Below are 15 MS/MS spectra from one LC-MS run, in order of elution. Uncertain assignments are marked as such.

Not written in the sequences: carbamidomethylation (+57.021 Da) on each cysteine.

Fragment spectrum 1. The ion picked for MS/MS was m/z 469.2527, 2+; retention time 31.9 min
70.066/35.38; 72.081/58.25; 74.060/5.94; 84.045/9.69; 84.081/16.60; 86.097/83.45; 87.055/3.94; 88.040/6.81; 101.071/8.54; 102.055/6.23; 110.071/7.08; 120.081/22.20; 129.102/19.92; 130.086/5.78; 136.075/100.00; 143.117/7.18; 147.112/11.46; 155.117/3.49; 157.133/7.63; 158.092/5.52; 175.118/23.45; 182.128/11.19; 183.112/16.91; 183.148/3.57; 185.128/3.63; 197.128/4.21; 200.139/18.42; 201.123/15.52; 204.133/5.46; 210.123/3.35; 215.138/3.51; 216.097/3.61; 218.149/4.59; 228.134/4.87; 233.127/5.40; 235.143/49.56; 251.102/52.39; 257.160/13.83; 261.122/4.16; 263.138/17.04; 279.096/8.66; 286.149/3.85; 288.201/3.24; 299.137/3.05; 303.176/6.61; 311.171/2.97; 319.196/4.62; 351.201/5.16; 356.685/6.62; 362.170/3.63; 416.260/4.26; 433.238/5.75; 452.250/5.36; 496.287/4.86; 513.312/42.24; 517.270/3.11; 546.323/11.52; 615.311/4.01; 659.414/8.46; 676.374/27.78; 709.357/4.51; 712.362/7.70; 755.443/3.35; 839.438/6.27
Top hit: DYILNTAK
Confidence: 95%
Not ruled out: none in contention
Assigned peaks: 74.060: imm(T) | 84.081: imm(K-NH3) | 86.097: imm(L/I) | 87.055: imm(N) | 88.040: a1 | 129.102: y1-H2O | 130.086: y1-NH3 | 136.075: imm(Y) | 147.112: y1 | 200.139: y2-H2O | 201.123: y2-NH3 | 218.149: y2 | 251.102: a2 | 279.096: b2 | 319.196: y3 | 433.238: y4 | 546.323: y5
Further peaks fit a co-eluting peptide: QVPYTFGK/2 at m/z 470.25, with 204.133: y2 | 228.134: b2 | 351.201: y3 | 452.250: y4 | 615.311: y5 | 712.362: y6

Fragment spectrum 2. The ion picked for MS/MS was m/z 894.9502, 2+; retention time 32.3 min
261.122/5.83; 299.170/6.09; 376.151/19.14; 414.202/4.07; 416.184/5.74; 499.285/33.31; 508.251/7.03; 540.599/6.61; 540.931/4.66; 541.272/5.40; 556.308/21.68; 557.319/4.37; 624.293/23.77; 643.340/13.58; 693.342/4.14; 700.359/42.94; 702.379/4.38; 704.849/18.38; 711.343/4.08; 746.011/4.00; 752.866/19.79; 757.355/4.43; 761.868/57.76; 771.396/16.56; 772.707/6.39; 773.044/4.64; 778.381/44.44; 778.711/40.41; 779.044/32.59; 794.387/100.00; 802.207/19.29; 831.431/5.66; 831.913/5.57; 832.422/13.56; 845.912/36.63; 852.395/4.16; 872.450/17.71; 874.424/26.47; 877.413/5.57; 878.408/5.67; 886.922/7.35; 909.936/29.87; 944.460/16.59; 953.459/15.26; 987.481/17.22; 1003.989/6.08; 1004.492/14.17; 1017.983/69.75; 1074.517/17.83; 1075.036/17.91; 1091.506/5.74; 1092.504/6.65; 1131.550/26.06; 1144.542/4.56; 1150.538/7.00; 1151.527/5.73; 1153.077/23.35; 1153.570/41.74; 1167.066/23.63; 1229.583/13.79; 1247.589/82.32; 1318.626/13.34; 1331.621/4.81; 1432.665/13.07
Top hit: no confident match

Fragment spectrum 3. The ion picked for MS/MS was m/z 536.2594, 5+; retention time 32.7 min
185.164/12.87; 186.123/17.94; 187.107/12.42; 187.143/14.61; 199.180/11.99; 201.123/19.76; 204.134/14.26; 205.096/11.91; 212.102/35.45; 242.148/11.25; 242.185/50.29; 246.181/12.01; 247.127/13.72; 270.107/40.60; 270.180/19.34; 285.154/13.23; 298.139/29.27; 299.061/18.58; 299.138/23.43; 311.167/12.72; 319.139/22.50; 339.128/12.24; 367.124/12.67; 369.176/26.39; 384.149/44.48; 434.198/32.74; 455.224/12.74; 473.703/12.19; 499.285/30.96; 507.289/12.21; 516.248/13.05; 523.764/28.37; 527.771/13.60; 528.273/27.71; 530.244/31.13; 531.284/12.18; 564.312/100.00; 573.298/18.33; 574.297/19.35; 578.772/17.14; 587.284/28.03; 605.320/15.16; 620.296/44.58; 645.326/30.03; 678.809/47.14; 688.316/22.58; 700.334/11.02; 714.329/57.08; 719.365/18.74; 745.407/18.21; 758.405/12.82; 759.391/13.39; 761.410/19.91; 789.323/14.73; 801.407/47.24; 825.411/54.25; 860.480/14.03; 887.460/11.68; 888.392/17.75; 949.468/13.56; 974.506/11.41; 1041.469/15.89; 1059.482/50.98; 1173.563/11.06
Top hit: not identified

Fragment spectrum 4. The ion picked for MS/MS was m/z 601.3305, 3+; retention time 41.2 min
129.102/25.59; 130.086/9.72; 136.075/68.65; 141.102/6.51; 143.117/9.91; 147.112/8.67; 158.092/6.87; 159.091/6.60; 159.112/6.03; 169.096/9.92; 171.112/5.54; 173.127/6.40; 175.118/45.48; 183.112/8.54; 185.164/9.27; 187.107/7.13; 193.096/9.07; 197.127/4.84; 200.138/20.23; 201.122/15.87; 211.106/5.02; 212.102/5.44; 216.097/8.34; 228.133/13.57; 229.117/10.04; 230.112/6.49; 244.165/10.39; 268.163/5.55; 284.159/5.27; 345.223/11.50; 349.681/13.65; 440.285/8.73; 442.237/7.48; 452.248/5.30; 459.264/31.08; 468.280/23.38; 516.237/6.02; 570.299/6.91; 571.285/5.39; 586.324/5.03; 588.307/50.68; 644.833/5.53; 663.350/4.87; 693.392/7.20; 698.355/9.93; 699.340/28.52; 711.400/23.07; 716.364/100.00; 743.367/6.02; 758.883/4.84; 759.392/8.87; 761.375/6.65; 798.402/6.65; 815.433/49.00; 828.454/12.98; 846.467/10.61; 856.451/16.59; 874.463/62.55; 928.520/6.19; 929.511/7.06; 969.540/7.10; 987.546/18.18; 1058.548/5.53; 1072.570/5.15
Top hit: no confident match

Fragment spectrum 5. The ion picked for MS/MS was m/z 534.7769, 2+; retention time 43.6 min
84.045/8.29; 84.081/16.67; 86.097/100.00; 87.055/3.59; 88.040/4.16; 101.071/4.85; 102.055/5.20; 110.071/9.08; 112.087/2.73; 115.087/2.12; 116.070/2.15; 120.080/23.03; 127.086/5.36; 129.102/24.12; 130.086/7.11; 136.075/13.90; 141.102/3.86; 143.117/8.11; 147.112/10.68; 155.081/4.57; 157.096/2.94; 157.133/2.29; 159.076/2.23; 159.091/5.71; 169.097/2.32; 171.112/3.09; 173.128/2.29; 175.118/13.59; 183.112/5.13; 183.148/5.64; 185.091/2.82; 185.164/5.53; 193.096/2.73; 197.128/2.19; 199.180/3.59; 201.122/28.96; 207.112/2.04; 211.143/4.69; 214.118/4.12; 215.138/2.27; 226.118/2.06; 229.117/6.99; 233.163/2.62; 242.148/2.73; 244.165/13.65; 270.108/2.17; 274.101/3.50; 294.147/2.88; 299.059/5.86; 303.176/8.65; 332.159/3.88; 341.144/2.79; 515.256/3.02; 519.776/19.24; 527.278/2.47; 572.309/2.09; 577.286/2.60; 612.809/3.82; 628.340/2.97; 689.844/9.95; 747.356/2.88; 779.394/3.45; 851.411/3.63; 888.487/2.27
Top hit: unidentified

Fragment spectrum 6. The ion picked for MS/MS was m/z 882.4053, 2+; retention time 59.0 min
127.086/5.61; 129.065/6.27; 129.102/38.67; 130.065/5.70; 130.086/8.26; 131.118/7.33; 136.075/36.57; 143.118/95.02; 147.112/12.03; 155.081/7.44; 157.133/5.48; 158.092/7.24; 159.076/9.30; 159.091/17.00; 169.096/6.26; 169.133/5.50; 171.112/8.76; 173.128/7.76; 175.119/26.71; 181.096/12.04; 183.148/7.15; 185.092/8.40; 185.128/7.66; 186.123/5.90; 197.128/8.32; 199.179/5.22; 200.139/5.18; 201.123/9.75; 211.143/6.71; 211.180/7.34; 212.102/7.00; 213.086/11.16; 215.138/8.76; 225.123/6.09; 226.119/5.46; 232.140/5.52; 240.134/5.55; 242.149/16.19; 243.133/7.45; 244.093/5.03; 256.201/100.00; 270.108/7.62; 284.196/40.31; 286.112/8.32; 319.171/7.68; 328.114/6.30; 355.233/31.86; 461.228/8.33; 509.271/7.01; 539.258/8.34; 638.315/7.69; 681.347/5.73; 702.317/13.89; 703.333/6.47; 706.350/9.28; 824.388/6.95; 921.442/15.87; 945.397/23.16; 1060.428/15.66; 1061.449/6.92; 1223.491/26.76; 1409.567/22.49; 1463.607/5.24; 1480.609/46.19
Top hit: no reliable match

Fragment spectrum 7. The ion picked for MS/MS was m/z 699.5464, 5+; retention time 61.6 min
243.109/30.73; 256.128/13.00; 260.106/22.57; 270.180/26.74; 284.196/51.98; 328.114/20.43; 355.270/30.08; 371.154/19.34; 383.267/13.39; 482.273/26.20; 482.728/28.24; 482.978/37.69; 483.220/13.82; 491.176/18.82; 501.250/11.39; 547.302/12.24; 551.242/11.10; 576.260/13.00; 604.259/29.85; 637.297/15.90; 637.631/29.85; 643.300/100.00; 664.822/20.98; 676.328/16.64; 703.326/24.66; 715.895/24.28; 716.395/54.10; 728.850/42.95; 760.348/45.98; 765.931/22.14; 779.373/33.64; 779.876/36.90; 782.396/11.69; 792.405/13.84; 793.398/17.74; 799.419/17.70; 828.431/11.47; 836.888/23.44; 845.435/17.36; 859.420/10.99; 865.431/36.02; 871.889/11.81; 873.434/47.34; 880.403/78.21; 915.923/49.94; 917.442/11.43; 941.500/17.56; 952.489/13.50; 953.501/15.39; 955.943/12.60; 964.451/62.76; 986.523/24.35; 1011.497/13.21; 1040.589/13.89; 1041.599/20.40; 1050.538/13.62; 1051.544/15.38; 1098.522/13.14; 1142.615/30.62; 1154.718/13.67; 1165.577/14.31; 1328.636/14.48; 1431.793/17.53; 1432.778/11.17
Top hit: unknown

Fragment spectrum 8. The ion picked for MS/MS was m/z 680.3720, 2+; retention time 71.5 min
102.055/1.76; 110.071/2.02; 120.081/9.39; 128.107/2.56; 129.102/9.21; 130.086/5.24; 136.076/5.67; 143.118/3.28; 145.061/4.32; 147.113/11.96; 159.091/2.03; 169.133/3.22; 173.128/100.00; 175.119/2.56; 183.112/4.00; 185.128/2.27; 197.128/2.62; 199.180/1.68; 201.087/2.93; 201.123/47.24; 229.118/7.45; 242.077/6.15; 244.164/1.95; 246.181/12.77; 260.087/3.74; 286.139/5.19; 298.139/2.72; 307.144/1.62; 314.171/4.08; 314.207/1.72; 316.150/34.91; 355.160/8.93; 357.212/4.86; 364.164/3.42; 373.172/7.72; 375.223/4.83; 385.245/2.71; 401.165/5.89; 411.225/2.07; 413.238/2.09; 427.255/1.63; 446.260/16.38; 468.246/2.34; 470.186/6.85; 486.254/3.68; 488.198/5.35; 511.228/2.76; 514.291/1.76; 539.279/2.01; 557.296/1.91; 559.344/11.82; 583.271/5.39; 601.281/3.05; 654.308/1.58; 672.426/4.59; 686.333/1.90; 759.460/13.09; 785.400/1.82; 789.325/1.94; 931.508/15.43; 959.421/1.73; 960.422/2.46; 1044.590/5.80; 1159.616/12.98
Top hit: DISVEGRRATQK
Confidence: 30%
Not ruled out: none in contention
Assigned peaks: 102.055: imm(E) | 129.102: y1-H2O | 130.086: y1-NH3 | 147.113: y1 | 201.123: a2 | 229.118: b2 | 286.139: int. VEG | 298.139: b3-H2O | 316.150: b3 | 373.172: int. SVEG | 583.271: b6-H2O | 601.281: b6 | 759.460: y6 | 1044.590: y9
Further peaks fit a co-eluting peptide: VPVDNLDGGIVGLDYFGCK/3 at m/z 680.00, with 197.128: b2 | 307.144: y2 | 364.164: y3 | 411.225: b4 | 789.325: y6 | 959.421: y8

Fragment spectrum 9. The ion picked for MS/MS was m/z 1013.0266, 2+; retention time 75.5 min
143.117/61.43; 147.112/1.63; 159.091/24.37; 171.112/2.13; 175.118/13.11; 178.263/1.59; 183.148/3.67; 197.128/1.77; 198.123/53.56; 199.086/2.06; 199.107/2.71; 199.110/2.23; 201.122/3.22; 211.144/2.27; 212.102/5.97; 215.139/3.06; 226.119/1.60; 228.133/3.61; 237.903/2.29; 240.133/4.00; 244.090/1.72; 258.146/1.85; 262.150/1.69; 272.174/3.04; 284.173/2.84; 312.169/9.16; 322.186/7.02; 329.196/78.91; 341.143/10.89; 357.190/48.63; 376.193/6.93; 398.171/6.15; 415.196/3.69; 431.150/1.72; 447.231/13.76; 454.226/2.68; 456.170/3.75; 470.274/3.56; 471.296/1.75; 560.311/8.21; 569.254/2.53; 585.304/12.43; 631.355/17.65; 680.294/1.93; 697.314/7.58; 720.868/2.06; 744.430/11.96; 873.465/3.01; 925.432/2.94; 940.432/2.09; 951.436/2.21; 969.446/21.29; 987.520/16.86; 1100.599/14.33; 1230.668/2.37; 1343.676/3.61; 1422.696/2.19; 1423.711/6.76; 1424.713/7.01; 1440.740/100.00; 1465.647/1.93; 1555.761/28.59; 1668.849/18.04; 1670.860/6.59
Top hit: unidentified

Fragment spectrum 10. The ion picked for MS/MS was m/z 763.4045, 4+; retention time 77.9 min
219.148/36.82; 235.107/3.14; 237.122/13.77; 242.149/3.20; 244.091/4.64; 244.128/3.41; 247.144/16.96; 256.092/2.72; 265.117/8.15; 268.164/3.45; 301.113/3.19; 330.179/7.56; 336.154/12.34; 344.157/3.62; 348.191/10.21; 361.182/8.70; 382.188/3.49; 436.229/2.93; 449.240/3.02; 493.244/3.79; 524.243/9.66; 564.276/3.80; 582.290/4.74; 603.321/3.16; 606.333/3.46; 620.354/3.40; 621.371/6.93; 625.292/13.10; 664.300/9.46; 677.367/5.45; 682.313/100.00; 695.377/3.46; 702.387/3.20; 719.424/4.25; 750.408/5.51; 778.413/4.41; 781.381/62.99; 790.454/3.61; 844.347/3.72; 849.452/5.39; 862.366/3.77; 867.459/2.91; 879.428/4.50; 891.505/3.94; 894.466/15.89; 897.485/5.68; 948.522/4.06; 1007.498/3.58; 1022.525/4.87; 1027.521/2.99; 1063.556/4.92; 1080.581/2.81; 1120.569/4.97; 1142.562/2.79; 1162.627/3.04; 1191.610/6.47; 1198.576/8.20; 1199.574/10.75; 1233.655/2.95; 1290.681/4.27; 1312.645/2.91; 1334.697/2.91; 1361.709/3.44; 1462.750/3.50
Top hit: unassigned

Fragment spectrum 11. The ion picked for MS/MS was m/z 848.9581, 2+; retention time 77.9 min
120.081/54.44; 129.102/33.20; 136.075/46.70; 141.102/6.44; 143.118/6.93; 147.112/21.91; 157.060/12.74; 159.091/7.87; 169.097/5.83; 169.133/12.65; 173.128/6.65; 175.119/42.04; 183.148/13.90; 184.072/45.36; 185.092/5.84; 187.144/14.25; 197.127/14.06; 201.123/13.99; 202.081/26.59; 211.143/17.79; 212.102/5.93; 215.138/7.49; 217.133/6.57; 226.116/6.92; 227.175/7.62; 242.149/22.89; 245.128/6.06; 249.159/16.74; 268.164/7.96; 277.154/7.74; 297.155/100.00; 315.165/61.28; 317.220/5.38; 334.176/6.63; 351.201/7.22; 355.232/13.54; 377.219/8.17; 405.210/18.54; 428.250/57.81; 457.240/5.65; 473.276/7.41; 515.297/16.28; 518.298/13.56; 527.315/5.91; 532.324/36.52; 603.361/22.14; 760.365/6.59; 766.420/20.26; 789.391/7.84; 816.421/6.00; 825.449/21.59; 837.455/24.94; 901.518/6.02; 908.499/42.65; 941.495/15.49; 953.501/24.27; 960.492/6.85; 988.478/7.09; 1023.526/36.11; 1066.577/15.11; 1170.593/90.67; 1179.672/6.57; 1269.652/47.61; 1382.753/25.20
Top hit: unidentified

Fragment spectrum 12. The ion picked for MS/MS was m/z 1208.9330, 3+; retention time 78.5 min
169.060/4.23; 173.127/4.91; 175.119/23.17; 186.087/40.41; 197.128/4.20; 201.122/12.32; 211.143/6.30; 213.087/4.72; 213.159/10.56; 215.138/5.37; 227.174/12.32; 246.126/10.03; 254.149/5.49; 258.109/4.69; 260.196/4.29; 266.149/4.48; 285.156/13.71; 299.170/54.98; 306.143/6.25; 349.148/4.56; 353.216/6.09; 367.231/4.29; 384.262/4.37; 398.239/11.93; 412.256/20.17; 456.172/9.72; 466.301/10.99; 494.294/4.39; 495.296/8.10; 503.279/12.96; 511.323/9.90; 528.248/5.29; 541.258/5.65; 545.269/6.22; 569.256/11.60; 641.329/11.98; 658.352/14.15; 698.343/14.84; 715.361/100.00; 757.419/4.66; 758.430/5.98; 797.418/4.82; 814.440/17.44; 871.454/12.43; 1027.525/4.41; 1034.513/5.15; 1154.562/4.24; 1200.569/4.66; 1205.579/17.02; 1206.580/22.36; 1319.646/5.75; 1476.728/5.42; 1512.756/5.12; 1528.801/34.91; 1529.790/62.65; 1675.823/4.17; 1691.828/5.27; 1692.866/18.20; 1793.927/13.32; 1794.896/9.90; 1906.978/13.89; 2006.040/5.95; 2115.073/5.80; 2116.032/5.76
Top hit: no confident match
Several fragments fit a peptide of similar m/z: GQILVLTYPLIGNYGVPDENIK/2 at m/z 1208.66, with 186.087: b2 | 260.196: y2 | 299.170: b3 | 412.256: b4 | 503.279: y4 | 511.323: b5 | 715.361: y6 | 871.454: y8 | 1034.513: y9 | 1205.579: y11 | 1528.801: y14

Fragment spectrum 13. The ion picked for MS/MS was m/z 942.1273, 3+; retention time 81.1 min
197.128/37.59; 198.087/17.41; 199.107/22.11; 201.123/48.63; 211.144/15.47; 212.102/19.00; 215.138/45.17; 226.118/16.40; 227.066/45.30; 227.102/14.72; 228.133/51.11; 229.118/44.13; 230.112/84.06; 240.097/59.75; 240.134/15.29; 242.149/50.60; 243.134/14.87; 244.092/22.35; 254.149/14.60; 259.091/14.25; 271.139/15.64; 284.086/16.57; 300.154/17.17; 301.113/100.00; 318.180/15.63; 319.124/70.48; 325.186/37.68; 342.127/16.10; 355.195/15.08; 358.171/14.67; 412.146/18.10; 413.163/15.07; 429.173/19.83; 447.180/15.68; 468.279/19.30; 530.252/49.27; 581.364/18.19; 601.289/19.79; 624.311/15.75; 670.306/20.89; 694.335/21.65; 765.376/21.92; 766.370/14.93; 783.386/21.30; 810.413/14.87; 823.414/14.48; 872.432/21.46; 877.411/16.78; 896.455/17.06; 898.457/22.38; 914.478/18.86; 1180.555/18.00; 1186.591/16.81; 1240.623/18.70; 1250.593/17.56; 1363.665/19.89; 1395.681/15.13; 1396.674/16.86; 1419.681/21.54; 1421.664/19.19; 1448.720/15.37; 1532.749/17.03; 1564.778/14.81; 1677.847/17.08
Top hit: AVEETASLIQSYLNDRFPELTQQDG
Confidence: 90%
Not ruled out: none in contention
Assigned peaks: 300.154: b3 | 301.113: y3-H2O | 319.124: y3 | 358.171: int. TQQ | 429.173: y4-H2O | 447.180: y4 | 530.252: b5 | 601.289: b6 | 670.306: b7-H2O | 783.386: b8-H2O | 896.455: b9-H2O | 914.478: b9 | 1532.749: y13

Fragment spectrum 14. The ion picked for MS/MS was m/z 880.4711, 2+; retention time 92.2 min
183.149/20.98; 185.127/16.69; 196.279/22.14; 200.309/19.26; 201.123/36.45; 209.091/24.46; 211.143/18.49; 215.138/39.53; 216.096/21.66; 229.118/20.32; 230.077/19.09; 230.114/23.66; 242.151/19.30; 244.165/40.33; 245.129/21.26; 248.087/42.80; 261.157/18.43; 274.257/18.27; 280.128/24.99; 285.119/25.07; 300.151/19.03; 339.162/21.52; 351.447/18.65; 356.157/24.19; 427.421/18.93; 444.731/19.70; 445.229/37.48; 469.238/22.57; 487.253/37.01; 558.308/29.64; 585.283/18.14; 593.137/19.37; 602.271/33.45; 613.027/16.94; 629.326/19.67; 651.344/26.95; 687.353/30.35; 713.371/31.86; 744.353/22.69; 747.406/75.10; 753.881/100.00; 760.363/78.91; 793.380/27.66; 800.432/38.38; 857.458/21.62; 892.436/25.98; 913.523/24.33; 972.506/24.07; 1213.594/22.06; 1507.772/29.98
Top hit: unknown

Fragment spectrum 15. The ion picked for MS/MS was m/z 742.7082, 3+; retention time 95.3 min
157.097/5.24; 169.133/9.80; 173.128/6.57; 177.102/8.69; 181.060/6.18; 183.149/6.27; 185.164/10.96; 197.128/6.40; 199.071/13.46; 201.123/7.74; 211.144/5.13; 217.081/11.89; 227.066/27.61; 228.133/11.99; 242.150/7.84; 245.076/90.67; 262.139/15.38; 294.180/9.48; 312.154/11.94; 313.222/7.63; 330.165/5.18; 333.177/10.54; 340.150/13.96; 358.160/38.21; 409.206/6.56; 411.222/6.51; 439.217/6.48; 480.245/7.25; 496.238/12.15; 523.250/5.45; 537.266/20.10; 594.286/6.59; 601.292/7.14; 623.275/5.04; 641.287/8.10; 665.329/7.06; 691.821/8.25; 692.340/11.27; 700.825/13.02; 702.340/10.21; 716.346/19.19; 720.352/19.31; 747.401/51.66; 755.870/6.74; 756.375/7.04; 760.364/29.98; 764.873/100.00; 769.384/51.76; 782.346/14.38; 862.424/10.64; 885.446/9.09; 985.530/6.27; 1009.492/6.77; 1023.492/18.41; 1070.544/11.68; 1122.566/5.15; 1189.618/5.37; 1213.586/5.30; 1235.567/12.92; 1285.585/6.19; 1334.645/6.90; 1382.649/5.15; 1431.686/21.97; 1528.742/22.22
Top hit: unknown

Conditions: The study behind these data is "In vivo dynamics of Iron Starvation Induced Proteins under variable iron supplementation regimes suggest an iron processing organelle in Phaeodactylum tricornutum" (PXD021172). Sampled organism(s): Phaeodactylum tricornutum. Recorded for this sample: material: cells. The sample was digested using trypsin. Instrument: Q Exactive Plus.